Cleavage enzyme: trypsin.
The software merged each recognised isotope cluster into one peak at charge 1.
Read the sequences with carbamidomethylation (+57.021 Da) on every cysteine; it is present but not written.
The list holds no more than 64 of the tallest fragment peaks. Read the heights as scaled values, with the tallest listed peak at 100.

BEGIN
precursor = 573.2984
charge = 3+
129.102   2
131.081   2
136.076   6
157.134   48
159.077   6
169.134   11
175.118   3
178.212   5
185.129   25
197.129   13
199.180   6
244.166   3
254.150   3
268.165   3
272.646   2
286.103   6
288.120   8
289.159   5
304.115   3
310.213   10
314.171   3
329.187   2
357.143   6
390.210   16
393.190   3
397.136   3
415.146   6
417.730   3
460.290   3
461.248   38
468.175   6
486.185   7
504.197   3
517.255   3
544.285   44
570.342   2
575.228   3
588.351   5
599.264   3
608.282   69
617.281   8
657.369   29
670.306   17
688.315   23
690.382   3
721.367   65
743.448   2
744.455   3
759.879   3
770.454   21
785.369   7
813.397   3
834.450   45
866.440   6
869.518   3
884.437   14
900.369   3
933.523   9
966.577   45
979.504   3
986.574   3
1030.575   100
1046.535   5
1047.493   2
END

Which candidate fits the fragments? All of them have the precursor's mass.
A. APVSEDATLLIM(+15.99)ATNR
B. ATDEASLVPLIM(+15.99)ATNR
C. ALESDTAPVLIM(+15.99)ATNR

(C)
For the b and y ions, the match counts are 12 for A, 13 for B and 16 for C.

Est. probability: 0.99
Fragment annotation: 175.12 -> y1 | 289.16 -> y2 | 390.21 -> y3 | 461.25 -> y4 | 608.28 -> y5 | 721.37 -> y6 | 834.45 -> y7 | 417.73 -> y7++ | 933.52 -> y8 | 1030.58 -> y9 | 185.13 -> b2 | 314.17 -> b3 | 617.28 -> b6 | 688.32 -> b7 | 785.37 -> b8 | 884.44 -> b9 | 544.29 -> y5-CH4SO | 657.37 -> y6-CH4SO | 770.45 -> y7-CH4SO | 869.52 -> y8-CH4SO | 966.58 -> y9-CH4SO | 599.26 -> b6-H2O | 670.31 -> b7-H2O | 979.50 -> b10-H2O | 157.13 -> a2 | 169.13 -> int(PV-CO) | 197.13 -> int(PV) | 268.17 -> int(APV) | 286.10 -> int(SDT-H2O) | 288.12 -> int(DTA) | 304.12 -> int(SDT) | 310.21 -> int(PVL)